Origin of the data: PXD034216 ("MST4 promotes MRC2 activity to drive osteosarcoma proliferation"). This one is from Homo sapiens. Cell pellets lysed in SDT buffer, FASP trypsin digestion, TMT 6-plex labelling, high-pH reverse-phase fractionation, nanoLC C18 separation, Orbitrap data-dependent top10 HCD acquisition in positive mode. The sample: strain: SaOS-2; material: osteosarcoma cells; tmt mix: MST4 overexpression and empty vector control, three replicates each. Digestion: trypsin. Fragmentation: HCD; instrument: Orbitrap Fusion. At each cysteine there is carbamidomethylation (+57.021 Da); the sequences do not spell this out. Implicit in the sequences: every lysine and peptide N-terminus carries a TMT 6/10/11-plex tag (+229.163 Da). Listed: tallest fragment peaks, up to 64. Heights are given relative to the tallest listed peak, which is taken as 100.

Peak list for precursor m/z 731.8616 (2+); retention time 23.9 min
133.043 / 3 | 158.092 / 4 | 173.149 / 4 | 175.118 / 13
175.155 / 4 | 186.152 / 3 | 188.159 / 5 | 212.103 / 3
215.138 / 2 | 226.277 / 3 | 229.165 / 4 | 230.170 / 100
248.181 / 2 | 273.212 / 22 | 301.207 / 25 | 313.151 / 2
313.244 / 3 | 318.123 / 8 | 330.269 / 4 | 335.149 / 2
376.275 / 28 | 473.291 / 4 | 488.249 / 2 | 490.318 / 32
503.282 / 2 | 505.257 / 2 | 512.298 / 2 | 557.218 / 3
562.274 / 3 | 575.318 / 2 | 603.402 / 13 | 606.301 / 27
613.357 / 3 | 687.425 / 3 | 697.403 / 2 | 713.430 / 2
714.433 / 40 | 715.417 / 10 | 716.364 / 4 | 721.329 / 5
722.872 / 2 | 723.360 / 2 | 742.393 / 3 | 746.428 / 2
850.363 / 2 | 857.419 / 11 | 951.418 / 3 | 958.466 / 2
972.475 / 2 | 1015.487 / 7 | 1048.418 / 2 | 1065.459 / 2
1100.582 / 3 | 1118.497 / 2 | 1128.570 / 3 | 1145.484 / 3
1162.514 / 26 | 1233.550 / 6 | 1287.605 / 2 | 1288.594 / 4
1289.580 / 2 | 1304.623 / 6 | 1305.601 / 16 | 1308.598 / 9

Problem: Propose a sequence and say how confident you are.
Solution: {"APNTEDTGLCR": "near certain"}

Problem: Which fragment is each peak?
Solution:
- y1, 175.118
- y2, 335.149
- y4, 505.257
- y5, 606.301
- y6, 721.329
- y7, 850.363
- y8, 951.418
- y9, 1065.459
- y10, 1162.514
- b1, 301.207
- b3, 512.298
- b5, 742.393
- b6, 857.419
- b7, 958.466
- b8, 1015.487
- b9, 1128.570
- b10, 1288.594
- y1-NH3, 158.092
- y2-NH3, 318.123
- y10-NH3, 1145.484
- a1, 273.212
- a9, 1100.582
- internal PNT, 313.151
- internal PNTED, 557.218
- imm(C(cam)), 133.043
- whole tag, 230.170

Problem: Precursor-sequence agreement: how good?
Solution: Referenced to the computed m/z of 731.8615, the error is +0.1 ppm.

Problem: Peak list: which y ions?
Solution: y1, y2, y4, y5, y6, y7, y8, y9 and y10.